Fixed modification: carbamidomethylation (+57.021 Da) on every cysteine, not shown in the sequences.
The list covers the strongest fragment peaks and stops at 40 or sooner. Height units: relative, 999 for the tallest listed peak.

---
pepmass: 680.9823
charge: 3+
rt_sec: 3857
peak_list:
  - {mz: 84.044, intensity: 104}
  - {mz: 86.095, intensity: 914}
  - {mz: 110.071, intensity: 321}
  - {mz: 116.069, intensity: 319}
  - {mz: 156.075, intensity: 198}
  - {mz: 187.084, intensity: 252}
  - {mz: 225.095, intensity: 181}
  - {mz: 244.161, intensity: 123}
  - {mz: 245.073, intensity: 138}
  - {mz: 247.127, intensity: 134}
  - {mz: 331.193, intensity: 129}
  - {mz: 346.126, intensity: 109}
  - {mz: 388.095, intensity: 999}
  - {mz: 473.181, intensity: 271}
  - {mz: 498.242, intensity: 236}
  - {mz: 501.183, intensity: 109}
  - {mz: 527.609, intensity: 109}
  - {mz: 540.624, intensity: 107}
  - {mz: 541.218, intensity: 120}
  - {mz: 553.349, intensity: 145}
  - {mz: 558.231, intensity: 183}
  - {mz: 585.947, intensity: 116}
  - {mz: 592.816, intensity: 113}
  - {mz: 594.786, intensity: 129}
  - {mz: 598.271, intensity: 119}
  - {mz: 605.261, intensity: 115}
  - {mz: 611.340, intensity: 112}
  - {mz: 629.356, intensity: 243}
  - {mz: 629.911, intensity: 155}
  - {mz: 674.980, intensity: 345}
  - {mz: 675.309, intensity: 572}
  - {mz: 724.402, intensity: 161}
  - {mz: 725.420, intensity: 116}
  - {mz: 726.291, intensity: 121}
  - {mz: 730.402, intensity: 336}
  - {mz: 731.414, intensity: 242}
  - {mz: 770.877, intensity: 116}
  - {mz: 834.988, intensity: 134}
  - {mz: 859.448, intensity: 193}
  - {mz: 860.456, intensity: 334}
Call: HTGDFADLSDEELLDHAR [0.60]
Precursor neutral mass: 2039.925 Da
Peak assignments:
imm. E-H2O: 84.044
imm. L/I: 86.095
imm. H: 110.071
y4: 498.242
b5: 558.231
precursor-H2O+++: 674.980
precursor-NH3+++: 675.309
y6: 724.402
b7-H2O: 726.291

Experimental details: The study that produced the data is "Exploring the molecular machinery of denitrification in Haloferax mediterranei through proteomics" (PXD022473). The specimen is from Haloferax mediterranei ATCC 33500. Protease: trypsin. The spectra were recorded with CID fragmentation.